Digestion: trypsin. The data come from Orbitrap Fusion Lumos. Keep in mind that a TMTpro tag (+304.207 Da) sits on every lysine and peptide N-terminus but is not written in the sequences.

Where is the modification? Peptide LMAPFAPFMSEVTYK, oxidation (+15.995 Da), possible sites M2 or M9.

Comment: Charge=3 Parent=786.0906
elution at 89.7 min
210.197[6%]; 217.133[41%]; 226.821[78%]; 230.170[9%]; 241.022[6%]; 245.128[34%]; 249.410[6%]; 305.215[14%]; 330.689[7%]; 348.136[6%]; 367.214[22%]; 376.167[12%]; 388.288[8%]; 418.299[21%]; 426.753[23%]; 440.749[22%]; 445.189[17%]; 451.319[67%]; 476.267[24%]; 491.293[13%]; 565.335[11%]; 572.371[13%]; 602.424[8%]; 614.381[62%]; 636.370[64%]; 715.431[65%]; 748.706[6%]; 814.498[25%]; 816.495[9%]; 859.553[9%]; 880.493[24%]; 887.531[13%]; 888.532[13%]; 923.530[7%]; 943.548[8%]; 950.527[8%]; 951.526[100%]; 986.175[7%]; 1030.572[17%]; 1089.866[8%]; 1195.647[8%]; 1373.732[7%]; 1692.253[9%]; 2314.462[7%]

The evidence from b3 at 636.370, b5 at 880.493 and b6 at 951.526 fits M2 and not M9. The modification resides on M2; written in full, LM[+15.9949]APFAPFMSEVTYK.

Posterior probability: 99%
What each peak is:
451.32 → y1
614.38 → y2
715.43 → y3
814.50 → y4
943.55 → y5
1030.57 → y6
418.30 → b1
565.34 → b2
636.37 → b3
880.49 → b5
951.53 → b6
1195.65 → b8
572.37 → b3-CH4SO
816.50 → b5-CH4SO
887.53 → b6-CH4SO
923.53 → a6
217.13 → internal PF-CO
245.13 → internal PF
376.17 → internal PFM
305.22 → cleaved tag
888.53 → b6-CH4SO M+1